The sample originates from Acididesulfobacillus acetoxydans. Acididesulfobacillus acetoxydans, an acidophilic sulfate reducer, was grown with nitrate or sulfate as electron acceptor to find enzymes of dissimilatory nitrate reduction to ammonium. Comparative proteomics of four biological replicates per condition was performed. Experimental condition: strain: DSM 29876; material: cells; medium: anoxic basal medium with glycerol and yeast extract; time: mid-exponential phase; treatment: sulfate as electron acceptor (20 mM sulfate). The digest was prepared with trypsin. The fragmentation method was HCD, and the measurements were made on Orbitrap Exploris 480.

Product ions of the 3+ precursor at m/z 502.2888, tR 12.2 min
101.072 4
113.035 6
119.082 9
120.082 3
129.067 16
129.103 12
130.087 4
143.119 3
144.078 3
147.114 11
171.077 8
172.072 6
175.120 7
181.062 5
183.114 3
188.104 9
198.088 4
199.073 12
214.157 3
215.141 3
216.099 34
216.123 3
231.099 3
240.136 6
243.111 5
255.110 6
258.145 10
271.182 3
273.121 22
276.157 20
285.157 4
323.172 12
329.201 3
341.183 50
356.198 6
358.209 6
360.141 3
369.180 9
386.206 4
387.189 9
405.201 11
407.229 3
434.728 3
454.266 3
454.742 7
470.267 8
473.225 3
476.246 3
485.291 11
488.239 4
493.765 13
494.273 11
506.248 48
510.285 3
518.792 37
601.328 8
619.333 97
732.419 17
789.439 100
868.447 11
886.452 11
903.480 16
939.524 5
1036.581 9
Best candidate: INQIPPMHSALRK
How sure: fairly confident, 90%
Other possibilities: none
PTMs: none
Monoisotopic mass: 1503.8344 Da
Matched intensity: 12%
Bond coverage: 4 of 12
From protein: tRNA pseudouridine synthase B (truB, A0A8S0Y3X7)
Protein positions: 109-121
Taxon: Acididesulfobacillus acetoxydans
Measured neutral mass: 1503.845 Da
Marked peaks: y1 = 147.114, y8 = 939.524, y8++ = 470.267, y9 = 1036.581, y9++ = 518.792, b3 = 356.198, y1-H2O = 129.103, y1-NH3 = 130.087, y9-NH3++ = 510.285, Imm-Q = 101.072
Probable co-eluting peptide: TNGLLTEEK, charge 2, m/z 502.77; its peaks: b2 = 216.099, b3 = 273.121, y2 = 276.157, b4 = 386.206, y3 = 405.201, y4 = 506.248, y5 = 619.333, y6 = 732.419, y7 = 789.439, y8 = 903.480